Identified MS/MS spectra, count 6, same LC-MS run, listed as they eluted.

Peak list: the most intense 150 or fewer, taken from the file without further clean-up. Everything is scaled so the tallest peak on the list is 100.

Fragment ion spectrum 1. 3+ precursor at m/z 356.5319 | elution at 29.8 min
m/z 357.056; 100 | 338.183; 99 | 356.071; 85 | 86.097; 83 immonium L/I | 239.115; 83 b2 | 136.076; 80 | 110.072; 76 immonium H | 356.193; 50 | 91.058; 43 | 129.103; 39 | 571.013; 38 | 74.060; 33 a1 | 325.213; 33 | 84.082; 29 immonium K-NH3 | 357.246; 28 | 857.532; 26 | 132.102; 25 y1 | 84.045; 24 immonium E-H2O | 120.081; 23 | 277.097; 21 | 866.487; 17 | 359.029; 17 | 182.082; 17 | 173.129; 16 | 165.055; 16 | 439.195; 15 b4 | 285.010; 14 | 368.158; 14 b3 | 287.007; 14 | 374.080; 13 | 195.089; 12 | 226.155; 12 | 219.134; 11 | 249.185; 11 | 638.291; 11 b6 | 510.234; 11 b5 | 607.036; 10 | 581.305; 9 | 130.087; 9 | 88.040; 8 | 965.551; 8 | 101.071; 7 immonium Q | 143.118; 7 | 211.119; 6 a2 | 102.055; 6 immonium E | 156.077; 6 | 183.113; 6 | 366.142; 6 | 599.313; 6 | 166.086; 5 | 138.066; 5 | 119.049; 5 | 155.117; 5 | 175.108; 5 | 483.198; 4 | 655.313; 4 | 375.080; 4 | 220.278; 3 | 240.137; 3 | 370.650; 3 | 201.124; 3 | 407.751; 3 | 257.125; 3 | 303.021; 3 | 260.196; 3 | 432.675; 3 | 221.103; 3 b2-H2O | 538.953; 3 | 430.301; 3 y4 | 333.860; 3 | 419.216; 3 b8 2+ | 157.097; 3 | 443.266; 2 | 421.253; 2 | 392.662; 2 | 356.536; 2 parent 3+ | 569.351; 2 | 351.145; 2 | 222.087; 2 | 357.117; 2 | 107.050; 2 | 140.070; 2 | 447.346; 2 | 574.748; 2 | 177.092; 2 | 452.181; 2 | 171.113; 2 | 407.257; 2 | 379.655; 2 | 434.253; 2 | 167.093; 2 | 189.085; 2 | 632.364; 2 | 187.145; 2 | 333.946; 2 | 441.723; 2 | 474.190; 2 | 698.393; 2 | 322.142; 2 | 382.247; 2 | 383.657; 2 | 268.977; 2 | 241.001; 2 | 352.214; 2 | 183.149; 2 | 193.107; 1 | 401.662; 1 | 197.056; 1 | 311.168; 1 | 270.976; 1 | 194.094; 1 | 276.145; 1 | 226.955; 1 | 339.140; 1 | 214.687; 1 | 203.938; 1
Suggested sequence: THEAAQKAVL
Probability: 90%
Other possibilities: none
Error: -3.0 ppm

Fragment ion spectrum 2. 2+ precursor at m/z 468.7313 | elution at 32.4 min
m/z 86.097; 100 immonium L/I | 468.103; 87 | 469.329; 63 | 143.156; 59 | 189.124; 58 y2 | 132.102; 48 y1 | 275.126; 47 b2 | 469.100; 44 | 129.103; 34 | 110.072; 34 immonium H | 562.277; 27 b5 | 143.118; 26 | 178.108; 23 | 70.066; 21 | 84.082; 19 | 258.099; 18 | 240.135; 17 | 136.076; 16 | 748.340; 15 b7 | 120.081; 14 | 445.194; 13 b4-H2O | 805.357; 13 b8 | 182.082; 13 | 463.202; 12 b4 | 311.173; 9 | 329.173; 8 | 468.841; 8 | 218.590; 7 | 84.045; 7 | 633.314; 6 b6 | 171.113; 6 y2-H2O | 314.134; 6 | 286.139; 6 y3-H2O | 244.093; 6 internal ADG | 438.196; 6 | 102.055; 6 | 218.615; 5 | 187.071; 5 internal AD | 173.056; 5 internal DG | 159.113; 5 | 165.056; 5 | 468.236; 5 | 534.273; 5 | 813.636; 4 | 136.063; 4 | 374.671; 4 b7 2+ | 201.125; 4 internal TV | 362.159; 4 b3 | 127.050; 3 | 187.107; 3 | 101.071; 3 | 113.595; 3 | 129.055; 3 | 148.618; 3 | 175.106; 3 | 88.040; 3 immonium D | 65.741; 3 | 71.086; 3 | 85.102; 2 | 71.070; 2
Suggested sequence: HHSTVADGL
Probability: 99%
Other possibilities: none
Error: +2.1 ppm

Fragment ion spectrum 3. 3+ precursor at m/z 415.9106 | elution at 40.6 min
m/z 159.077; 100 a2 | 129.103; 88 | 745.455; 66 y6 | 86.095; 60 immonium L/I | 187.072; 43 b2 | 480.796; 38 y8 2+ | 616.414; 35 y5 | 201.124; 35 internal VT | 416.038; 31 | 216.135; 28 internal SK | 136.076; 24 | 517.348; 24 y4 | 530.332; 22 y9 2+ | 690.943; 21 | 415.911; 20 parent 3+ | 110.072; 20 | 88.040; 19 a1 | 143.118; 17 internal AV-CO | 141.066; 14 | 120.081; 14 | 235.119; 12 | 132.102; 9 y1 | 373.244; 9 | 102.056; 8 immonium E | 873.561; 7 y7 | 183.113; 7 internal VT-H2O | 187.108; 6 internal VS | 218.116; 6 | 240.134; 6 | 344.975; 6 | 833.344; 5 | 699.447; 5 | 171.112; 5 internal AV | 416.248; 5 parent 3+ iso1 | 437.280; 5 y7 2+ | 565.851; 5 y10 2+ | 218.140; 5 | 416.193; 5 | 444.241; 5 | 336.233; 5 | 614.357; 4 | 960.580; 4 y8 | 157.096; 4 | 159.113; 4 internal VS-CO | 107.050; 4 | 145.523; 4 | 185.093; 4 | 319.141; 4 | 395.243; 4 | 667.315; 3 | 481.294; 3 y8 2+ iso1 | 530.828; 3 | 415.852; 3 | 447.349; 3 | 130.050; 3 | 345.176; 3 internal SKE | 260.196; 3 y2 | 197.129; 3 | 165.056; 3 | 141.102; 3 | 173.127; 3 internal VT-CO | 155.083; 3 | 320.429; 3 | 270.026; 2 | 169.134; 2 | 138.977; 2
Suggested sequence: DAVSKEVTRKL
Probability: 99%
Other possibilities: none
Error: +0.9 ppm

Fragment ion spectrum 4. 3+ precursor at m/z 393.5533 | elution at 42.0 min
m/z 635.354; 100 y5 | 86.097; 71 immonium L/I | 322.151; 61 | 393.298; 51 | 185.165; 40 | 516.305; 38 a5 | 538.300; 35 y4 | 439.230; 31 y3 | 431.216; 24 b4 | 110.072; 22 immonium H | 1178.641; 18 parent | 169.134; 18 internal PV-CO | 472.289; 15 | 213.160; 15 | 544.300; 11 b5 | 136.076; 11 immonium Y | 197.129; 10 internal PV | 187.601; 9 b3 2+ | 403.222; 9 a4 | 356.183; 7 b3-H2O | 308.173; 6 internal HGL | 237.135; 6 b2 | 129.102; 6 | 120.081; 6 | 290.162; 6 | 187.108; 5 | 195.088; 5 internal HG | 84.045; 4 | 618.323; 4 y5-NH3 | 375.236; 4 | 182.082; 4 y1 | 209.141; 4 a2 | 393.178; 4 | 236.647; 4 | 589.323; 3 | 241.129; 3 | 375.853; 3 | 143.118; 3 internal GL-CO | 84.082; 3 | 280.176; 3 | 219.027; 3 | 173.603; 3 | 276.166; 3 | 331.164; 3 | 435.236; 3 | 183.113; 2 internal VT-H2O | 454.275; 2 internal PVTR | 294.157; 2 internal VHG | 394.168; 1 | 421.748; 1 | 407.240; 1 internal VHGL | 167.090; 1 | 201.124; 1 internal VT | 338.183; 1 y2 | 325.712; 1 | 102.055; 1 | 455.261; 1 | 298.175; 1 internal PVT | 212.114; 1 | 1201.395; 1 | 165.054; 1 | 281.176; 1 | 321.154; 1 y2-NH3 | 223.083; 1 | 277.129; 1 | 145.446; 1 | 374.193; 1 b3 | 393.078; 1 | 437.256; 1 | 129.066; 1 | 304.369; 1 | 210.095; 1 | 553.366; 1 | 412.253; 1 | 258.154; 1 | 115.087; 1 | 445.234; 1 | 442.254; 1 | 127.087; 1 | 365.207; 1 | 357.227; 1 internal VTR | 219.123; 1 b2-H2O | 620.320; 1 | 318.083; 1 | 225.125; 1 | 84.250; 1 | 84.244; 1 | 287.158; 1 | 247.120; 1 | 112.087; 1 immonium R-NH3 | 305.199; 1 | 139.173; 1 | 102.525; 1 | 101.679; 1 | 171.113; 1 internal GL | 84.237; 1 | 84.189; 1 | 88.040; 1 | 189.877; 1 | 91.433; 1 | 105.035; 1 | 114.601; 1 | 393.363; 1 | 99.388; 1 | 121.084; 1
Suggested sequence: HVHGLPVTRY
Probability: 99%
Other possibilities: none
Error: +2.1 ppm

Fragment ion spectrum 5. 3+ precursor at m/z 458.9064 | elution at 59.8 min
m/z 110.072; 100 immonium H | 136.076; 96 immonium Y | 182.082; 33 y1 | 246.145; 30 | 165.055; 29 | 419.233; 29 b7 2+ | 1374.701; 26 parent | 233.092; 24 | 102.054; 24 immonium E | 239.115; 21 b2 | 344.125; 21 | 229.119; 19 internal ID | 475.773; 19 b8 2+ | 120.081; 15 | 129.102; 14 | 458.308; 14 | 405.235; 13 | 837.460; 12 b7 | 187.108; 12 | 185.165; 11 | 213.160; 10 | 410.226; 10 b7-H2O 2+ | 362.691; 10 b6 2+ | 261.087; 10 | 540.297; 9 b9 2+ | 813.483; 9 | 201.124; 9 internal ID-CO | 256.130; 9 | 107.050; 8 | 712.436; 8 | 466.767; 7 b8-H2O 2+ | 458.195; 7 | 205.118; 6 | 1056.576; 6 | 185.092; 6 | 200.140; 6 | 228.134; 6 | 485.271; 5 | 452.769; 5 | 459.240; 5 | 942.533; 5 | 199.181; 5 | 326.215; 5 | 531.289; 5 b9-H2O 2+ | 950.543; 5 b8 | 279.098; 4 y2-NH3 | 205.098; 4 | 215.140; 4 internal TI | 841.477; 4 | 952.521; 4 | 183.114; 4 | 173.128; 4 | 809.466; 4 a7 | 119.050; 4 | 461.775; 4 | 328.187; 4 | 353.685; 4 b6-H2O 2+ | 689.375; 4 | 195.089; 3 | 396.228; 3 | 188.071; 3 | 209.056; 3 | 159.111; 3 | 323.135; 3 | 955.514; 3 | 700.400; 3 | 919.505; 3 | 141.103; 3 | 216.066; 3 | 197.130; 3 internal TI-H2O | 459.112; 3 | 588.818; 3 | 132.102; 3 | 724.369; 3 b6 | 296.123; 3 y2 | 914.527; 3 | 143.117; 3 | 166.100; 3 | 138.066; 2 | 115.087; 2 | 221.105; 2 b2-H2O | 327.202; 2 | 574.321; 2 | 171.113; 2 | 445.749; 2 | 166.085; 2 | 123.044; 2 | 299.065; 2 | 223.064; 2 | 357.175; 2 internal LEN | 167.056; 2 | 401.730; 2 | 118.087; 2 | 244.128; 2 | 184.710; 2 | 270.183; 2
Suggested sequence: HTIDRTILENY
Probability: 99%
Other possibilities: none
Error: +2.5 ppm

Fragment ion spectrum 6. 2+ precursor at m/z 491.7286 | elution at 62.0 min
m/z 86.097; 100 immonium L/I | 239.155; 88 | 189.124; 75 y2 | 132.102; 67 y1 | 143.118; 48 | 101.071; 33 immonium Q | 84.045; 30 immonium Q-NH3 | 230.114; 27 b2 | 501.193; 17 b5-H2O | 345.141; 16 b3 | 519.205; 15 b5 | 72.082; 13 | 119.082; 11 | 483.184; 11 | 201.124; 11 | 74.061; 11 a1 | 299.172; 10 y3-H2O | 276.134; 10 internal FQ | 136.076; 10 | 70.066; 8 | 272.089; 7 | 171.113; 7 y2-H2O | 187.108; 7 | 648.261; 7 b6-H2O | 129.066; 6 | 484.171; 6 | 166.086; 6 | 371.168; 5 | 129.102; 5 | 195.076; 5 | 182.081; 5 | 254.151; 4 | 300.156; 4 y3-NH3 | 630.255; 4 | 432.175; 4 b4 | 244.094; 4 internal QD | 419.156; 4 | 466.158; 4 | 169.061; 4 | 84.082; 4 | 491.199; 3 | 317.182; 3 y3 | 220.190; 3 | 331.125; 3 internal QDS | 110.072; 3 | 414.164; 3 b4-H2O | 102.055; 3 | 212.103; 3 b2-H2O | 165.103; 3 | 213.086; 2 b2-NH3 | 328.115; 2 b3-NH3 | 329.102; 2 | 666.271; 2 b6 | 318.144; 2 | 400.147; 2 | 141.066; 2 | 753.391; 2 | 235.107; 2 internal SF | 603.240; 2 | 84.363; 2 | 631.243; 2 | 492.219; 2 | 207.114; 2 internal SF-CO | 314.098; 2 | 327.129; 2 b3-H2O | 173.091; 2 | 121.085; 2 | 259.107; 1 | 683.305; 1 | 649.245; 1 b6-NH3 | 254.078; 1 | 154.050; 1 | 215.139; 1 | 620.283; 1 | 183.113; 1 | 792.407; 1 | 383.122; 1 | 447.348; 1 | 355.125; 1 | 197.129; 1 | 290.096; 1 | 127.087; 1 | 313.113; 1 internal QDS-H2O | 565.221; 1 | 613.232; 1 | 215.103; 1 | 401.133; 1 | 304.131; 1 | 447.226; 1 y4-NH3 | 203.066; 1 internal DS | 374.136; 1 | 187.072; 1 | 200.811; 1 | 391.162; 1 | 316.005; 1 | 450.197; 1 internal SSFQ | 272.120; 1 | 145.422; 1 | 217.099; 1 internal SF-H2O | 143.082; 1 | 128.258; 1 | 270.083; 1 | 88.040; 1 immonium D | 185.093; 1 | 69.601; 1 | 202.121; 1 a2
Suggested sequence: TQDSSFQGL
Probability: 99%
Other possibilities: none
Error: +2.3 ppm

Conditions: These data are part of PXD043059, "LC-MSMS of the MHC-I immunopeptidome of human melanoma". Sample from Homo sapiens. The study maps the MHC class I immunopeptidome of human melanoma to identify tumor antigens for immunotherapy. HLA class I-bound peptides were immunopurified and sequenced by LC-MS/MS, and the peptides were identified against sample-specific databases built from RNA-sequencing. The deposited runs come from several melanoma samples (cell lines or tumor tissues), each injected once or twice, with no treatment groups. Sample details: extract: MHC class I immunoprecipitated peptides. Take into account that no protease digestion was applied to these peptides. Instrument of acquisition: orbitrap.